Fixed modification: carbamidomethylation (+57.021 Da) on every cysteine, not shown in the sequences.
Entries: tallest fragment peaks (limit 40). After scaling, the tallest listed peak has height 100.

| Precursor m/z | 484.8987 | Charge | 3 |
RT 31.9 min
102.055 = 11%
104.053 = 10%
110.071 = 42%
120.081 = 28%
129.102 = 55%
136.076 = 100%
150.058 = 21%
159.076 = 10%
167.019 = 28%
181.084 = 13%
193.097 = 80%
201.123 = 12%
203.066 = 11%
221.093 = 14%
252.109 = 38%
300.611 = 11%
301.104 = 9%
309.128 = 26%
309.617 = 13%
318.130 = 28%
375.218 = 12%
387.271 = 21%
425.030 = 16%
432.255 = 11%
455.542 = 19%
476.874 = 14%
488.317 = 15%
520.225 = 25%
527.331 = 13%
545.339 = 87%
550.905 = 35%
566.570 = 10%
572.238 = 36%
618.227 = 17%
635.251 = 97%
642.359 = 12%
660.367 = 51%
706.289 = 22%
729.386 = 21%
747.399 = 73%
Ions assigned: [(387.271, "y3 +VRL"), (488.317, "y4 +T"), (545.339, "y5 +G"), (660.367, "y6 +D"), (747.399, "y7 +S"), (252.109, "b2 +HN"), (309.128, "b3 +G"), (520.225, "b5 +PN"), (635.251, "b6 +D"), (318.130, "b6²⁺"), (706.289, "b7 +A"), (527.331, "y5-H2O"), (642.359, "y6-H2O"), (729.386, "y7-H2O"), (618.227, "b6-NH3"), (309.617, "b6-NH3²⁺"), (159.076, "int. AS"), (201.123, "int. TV"), (203.066, "int. SD"), (110.071, "immonium H")]
Leading candidate: HNGPNDASDGTVRL [confident, 99%]
Modified residues: none | Share of listed intensity explained: 54% | Bonds covered: 9 of 13 | From protein: Heterogeneous nuclear ribonucleoprotein H3 (HNRNPH3, P31942) | Protein positions: 7-20 | Order not fixed by the main ion series: H1-N2, P4-N5, V12-L14

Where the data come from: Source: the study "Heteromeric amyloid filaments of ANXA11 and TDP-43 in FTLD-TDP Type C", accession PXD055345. Biological source: Homo sapiens. The protease here was chymotrypsin. Acquisition details: instrument Q Exactive Plus, fragmentation HCD.